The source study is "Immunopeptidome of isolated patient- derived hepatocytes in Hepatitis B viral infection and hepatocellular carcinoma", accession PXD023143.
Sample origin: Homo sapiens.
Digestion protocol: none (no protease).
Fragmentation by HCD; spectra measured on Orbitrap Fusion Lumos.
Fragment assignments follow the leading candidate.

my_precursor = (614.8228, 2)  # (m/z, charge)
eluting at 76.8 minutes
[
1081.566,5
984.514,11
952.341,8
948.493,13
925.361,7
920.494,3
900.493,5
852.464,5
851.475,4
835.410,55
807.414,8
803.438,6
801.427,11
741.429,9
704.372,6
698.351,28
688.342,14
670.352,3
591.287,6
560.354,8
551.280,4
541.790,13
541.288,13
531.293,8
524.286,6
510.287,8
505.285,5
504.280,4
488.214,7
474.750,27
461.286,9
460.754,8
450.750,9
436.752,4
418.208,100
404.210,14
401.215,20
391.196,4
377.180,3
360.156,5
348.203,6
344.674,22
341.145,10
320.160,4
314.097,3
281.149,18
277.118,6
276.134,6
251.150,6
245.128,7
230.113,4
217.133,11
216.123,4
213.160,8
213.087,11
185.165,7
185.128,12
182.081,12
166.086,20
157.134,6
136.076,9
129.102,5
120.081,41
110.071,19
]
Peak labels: 182.08 -> y1 +Y, 281.15 -> y2 +V, 531.29 -> y4 +HI, 741.43 -> y6 +PI, 984.51 -> y8 +DQ, 1081.57 -> y9 +P, 541.29 -> y9^2+, 245.13 -> b2 +FP, 360.16 -> b3 +D, 488.21 -> b4 +Q, 698.35 -> b6 +PI, 835.41 -> b7 +H, 418.21 -> b7^2+, 948.49 -> b8 +I, 474.75 -> b8^2+, 524.29 -> b9^2+ +V, 852.46 -> y7-NH3, 217.13 -> a2, 670.35 -> a6, 807.41 -> a7, 920.49 -> a8, 185.17 -> int(IV-CO), 213.09 -> int(PD), 213.16 -> int(IV), 251.15 -> int(IH), 341.15 -> int(PDQ), 348.20 -> int(PIH), 461.29 -> int(PIHI), 551.28 -> int(PDQPI), 560.35 -> int(PIHIV), 688.34 -> int(PDQPIH), 110.07 -> imm(H), 120.08 -> imm(F), 136.08 -> imm(Y), 541.79 -> y9^2+ isotope
Interpretation: FPDQPIHIVY (secure)
Formula: C60H85N13O15
Calculated monoisotopic mass: 1227.6288 Da
Backbone bonds with an ion: 8 of 9
Protein match: [Pyruvate dehydrogenase (acetyl-transferring)] kinase isozyme 4, mitochondrial (PDK4, Q16654)
Residues: 234-243
Taxon: Homo sapiens
Neutral mass: 1227.631 Da